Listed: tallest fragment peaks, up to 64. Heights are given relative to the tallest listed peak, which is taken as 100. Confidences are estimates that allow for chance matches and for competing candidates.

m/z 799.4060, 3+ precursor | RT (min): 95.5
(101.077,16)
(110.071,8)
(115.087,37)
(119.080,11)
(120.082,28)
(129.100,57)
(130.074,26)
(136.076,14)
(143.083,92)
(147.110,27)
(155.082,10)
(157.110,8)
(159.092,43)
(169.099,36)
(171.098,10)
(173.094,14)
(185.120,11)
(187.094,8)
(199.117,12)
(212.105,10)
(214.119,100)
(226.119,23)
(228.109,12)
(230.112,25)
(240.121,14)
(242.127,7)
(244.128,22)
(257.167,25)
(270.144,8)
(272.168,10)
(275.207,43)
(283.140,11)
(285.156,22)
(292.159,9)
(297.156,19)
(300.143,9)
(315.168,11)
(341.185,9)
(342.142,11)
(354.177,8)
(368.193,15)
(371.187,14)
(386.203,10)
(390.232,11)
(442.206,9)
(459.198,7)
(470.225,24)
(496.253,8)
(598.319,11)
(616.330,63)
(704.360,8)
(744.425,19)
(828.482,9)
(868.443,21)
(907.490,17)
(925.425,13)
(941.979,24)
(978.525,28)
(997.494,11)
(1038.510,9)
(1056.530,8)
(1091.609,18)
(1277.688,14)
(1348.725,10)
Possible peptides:
* AAAATQFGSGWAWLAYKPEDKK	confident
Mods: none; Theoretical neutral mass: 2395.1961 Da; Precursor error: +0.0 ppm; Order taken from the database: G8-W11, P18-E19
Assigned peaks:
214.119,b3
143.083,b2
616.330,y5
275.207,y2
159.092,imm W
115.087,a2
120.082,imm F
978.525,y8
230.112,TQ internal
470.225,KPED internal
941.979,y16^2
285.156,b4
244.128,DK internal
868.443,y15^2
744.425,y6
1091.609,y9
907.490,y7
368.193,b5-H2O
136.076,imm Y
1277.688,y10
390.232,y3
315.168,AAAT internal
598.319,y5-H2O
997.494,y17-NH3^2
1348.725,y11
386.203,b5
496.253,b6-H2O
1056.530,y18^2

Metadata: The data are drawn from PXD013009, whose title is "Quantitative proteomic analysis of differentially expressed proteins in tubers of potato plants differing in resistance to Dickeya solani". The sample under study is from Solanum tuberosum. The sample: material: tuber tissue. Digestion protease: trypsin. MS/MS acquired on Q Exactive.